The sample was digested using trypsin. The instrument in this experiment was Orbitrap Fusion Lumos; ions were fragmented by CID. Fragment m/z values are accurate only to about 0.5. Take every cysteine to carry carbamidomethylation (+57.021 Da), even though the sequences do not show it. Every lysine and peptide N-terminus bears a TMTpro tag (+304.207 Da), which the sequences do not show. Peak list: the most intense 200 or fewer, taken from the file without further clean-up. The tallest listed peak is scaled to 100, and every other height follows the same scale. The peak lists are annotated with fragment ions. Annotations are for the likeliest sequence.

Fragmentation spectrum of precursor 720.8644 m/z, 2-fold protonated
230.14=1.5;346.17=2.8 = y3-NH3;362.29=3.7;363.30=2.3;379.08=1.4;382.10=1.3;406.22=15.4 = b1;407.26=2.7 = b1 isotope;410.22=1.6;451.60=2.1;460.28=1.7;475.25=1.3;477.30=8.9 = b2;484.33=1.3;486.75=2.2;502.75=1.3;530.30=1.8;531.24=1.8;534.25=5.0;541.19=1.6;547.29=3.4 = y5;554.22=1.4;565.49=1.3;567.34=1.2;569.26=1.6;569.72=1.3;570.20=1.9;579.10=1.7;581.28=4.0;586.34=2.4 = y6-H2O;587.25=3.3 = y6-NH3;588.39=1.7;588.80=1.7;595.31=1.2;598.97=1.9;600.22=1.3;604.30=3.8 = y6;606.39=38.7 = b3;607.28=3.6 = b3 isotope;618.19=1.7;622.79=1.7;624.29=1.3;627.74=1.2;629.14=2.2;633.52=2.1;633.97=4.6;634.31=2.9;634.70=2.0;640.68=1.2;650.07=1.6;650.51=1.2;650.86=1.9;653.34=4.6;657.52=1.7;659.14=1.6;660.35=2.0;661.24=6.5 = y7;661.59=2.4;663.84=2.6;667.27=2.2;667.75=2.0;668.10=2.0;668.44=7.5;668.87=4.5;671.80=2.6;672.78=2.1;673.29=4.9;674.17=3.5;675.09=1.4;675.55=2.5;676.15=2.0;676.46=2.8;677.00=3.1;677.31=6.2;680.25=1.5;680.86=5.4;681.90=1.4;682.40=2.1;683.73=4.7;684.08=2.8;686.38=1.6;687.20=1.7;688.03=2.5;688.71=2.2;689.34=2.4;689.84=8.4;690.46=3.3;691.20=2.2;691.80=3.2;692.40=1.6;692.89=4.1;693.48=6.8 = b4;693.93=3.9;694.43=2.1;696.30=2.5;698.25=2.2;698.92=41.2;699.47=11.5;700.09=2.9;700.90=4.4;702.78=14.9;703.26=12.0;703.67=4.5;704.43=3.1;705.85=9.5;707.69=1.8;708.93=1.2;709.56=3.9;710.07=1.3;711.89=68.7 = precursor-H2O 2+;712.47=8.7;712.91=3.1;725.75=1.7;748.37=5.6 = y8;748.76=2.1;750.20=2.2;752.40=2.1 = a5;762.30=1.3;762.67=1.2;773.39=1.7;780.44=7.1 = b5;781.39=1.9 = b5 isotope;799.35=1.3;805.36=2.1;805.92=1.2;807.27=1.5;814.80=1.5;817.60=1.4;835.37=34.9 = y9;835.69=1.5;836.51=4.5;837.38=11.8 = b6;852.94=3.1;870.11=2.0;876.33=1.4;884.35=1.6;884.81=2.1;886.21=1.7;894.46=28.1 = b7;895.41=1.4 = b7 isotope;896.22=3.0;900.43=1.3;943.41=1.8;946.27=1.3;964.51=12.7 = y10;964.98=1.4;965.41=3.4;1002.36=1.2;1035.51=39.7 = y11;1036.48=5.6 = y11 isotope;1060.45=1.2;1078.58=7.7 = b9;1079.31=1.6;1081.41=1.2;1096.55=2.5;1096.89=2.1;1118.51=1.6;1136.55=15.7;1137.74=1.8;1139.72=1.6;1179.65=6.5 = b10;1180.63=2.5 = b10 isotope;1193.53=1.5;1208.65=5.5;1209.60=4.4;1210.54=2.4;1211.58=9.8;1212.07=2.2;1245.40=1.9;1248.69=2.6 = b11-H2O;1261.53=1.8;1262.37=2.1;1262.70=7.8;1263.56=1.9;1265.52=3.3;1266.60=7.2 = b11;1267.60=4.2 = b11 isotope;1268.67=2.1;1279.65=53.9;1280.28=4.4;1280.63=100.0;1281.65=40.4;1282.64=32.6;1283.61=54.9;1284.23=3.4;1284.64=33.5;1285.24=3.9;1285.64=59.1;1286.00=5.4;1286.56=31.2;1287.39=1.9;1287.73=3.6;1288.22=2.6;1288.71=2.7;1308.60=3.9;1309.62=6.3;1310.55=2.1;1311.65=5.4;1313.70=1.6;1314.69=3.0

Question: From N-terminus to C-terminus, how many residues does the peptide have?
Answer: A total of 12 residues.

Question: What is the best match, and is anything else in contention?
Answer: TAESSGGPSTSR, 0.99

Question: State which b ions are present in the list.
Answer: b1, b2, b3, b4, b5, b6, b7, b9, b10 and b11.

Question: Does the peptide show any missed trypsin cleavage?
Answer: It has none.

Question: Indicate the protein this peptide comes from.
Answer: General transcription and DNA repair factor IIH helicase/translocase subunit XPB (ERCC3, P19447), residues 223 to 234.